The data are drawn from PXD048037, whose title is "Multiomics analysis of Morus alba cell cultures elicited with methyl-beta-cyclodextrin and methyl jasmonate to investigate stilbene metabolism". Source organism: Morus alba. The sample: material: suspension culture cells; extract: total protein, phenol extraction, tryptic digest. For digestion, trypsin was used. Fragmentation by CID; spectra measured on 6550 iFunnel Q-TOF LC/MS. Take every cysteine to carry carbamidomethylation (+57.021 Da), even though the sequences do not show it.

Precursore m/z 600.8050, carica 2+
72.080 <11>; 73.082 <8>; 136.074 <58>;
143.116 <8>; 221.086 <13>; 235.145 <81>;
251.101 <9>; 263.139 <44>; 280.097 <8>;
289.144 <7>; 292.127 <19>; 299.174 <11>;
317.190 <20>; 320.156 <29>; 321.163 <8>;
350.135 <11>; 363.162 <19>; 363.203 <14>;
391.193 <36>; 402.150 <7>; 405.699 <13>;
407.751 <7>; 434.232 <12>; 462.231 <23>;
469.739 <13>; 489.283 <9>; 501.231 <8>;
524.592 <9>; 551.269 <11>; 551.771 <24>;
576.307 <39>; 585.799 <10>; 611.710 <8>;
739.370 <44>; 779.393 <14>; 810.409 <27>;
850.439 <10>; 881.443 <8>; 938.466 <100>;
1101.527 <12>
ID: VYGAAYSTAAAR, 0.99
Elemental formula: C53H81N15O17
Calculated monoisotopic mass: 1199.5935 Da
Error: +1.6 ppm
Cleavages seen: 8 of 11
Source protein: glutathione transferase (L484_009075, W9QWQ9)
Residues: 6-17
Precursor neutral mass: 1199.595 Da
Order not shown by the fragments: T8-A9, A10-R12
Peak identities: 317.190 [y3 +AAR]; 489.283 [y5 +TA]; 576.307 [y6 +S]; 739.370 [y7 +Y]; 810.409 [y8 +A]; 881.443 [y9 +A]; 938.466 [y10 +G]; 469.739 [y10(2+)]; 1101.527 [y11 +Y]; 551.269 [y11(2+)]; 263.139 [b2 +VY]; 320.156 [b3 +G]; 391.193 [b4 +A]; 462.231 [b5 +A]; 235.145 [a2]; 363.203 [a4]; 251.101 [int. YS]; 292.127 [int. YGA]; 363.162 [int. YGAA]; 72.080 [Imm-V]; 136.074 [Imm-Y]